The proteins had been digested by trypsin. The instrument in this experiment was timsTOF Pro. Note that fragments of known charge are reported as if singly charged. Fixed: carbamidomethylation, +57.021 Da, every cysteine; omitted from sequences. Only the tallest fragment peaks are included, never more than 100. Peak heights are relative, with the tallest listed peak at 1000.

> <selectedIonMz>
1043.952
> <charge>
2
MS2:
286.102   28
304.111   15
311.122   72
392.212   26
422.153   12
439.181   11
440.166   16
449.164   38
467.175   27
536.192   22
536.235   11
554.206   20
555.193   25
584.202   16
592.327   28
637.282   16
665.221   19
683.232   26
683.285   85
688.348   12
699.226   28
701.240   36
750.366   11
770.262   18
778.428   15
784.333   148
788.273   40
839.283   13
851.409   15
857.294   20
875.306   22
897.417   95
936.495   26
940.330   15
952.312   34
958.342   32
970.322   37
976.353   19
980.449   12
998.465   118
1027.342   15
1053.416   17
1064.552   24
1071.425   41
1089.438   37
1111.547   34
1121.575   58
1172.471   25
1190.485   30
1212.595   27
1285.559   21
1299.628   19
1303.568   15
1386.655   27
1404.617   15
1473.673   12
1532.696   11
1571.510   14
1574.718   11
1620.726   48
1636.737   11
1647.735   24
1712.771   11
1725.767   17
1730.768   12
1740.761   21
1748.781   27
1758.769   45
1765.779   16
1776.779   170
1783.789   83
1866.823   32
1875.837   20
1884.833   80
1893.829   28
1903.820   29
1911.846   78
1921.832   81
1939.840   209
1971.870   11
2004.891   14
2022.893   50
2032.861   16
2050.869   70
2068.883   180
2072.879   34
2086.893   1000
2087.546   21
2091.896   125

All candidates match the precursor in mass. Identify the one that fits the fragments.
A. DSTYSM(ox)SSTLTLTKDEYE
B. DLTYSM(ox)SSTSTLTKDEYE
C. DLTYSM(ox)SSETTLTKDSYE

Choose A, DSTYSM(ox)SSTLTLTKDEYE. Matched b and y ions by option: 30 for A, 17 for B and 6 for C.

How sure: 99%
Marked peaks: 2086.893 [prec]; 1939.840 [b17]; 1776.779 [b16]; 784.333 [y6]; 998.465 [y8]; 897.417 [y7]; 683.285 [y5]; 1783.789 [y15]; 1921.832 [b17-H2O]; 1884.833 [y16]; 1911.846 [a17]; 311.122 [y2]; 1620.726 [y14]; 1758.769 [b16-H2O]; 1071.425 [b10-H2O]; 788.273 [b7]; 449.164 [b4-H2O]; 1089.438 [b10]; 701.240 [b6]; 1111.547 [y9]; 958.342 [b9-H2O]; 1866.823 [y16-H2O]; 1190.485 [b11]; 286.102 [b3-H2O]; 1748.781 [a16]; 1212.595 [y10]; 1386.655 [y12]; 467.175 [b4]; 683.232 [b6-H2O]; 555.193 [y4]; 1172.471 [b11-H2O]; 1647.735 [b15]; 875.306 [b8]; 536.192 [b5-H2O]; 1285.559 [b12-H2O]; 857.294 [b8-H2O]; 554.206 [b5]; 1875.837 [b17-CH4SO]; 1299.628 [y11]; 976.353 [b9]; 770.262 [b7-H2O]; 440.166 [y3]; 1765.779 [y15-H2O]; 1404.617 [b13]; 1303.568 [b12]; 304.111 [b3]; 422.153 [y3-H2O]; 980.449 [y8-H2O]; 1712.771 [b16-CH4SO]; 1532.696 [b14]; 1971.870 [y17]; 536.235 [int(KDEY)]; 439.181 [a4]